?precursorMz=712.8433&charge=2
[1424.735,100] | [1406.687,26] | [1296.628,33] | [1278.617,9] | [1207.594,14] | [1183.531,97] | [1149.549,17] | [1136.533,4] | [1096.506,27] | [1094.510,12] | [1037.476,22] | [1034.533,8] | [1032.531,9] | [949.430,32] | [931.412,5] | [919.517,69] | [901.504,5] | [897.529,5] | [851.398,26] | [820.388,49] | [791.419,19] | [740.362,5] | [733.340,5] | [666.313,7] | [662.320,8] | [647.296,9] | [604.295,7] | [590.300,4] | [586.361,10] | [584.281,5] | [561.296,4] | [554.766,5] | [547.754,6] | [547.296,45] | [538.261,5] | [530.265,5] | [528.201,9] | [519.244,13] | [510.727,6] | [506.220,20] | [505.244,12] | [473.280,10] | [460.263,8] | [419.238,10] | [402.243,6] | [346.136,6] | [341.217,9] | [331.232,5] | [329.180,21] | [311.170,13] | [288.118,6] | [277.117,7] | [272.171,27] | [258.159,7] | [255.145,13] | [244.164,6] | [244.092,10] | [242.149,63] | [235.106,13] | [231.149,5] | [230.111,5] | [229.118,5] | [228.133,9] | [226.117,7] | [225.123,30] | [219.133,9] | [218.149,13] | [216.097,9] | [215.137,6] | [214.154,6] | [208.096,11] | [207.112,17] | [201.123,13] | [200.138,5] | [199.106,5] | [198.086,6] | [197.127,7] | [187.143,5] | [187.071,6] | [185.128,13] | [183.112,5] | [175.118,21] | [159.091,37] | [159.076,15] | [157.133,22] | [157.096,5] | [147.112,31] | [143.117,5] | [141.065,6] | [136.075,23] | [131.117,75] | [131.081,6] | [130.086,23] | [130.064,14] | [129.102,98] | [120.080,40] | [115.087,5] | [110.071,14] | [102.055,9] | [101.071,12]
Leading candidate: LQSFESADQFPR
Conf.: confident
PTMs: none; Formula: C63H93N17O21; Explained intensity: 32%; Bond coverage: 9 of 11; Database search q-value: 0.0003; Order taken from the database: L1-Q2, S6-A7
Peaks accounted for:
1183.531	y10+
242.149	b2+
820.388	y7+
547.296	y4+
120.080	imm F
949.430	y8+
225.123	b2-NH3+
1096.506	y9+
272.171	y2+
175.118	y1+
329.180	b3+
255.145	y2-NH3+
311.170	b3-H2O+
101.071	imm Q
419.238	y3+
102.055	imm E
647.296	y11-H2O++
662.320	y5+
288.118	internal ESA
214.154	a2+
530.265	y4-NH3+

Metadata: enzyme=trypsin. MS/MS acquired on Q Exactive. The software merged each recognised isotope cluster into one peak at charge 1.